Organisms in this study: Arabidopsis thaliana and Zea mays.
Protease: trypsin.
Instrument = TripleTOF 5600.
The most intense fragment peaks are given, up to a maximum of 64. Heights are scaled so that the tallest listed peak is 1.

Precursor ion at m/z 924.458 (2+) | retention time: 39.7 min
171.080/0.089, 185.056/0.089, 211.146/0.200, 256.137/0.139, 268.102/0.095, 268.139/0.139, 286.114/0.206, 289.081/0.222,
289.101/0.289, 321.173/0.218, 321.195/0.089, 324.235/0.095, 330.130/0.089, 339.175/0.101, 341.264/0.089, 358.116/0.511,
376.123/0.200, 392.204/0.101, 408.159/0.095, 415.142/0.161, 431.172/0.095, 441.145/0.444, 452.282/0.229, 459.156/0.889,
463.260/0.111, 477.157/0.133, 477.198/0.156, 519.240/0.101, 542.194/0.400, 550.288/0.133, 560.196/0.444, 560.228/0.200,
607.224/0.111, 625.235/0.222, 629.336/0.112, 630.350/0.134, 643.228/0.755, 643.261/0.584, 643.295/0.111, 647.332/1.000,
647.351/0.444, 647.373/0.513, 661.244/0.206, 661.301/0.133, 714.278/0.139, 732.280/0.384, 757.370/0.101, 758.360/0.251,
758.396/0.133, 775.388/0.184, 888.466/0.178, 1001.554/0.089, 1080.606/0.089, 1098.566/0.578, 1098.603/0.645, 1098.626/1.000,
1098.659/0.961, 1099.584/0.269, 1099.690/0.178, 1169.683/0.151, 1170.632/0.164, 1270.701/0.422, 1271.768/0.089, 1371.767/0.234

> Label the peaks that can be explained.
{"y3+ +SSK": 321.173, "y4+ +A": 392.204, "y5+ +A": 463.260, "y6+ +S": 550.288, "y7+ +P": 647.332, "y8+ +Q": 775.388, "y9+ +L": 888.466, "y10+ +L": 1001.554, "y11+ +P": 1098.626, "y12+ +A": 1169.683, "y13+ +T": 1270.701, "y14+ +T": 1371.767, "b2+ +(ac)-MD": 289.081, "b3+ +S": 376.123, "b4+ +T": 477.157, "y7-H2O+": 629.336, "y8-H2O+": 757.370, "y8-NH3+": 758.360, "y11-H2O+": 1080.606, "b3-H2O+": 358.116, "b4-H2O+": 459.156, "b5-H2O+": 560.196, "b6-H2O+": 661.244, "b7-H2O+": 732.280, "PL internal": 211.146, "PLLQ internal": 452.282}

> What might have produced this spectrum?
(ac)-MDSTTTAPLLQPSAASSK (99%)

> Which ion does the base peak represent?
That's y7+ at m/z 647.332, in other words the last 7 residues (PSAASSK), charge 1+.

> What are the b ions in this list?
b2, b3 and b4.

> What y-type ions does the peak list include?
y3, y4, y5, y6, y7, y8, y9, y10, y11, y12, y13 and y14.